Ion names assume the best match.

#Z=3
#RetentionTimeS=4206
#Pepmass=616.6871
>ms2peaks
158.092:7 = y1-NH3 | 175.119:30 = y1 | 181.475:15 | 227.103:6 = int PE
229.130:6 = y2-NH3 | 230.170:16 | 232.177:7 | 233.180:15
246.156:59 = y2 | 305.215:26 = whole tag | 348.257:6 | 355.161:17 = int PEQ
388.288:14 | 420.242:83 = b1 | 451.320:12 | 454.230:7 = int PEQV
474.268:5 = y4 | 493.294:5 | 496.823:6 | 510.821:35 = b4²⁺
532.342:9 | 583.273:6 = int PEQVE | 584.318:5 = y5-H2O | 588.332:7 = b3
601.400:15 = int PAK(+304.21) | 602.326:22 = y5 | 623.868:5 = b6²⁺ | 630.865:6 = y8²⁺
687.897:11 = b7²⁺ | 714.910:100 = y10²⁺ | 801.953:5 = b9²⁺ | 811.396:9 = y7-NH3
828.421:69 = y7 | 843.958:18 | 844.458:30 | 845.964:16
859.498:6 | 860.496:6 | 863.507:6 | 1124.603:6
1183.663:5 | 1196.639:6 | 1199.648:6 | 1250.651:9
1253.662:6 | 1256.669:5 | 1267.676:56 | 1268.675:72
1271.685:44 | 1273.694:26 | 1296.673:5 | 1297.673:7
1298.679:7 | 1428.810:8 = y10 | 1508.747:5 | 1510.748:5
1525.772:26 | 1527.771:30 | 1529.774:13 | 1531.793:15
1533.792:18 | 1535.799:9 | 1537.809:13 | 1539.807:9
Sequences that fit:
1. (+304.21)-DPAK(+304.21)PEQVEAR, probability 0.99
Mods: a TMTpro tag on the N-terminus and a TMTpro tag on K4
Monoisotopic mass: 1847.0398 Da
Share of listed intensity explained: 48%
Cleavages seen: 7 of 10
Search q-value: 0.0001
From protein: Perilipin-3 (Plin3, Q9DBG5)
Organism: Mus musculus
Neutral mass: 1847.039 Da
Residues whose order the peaks leave open: P2-A3, P5-E6, V8-E9

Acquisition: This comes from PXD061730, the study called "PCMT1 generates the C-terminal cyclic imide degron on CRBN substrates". Species in the dataset: Homo sapiens and Mus musculus. Sample conditions: run type: fraction series; material: hippocampus; tmt channels: wild type and Crbn knockout mice (4 each); fraction: 14. enzyme=trypsin. Spectra from Orbitrap Eclipse, fragmentation method HCD.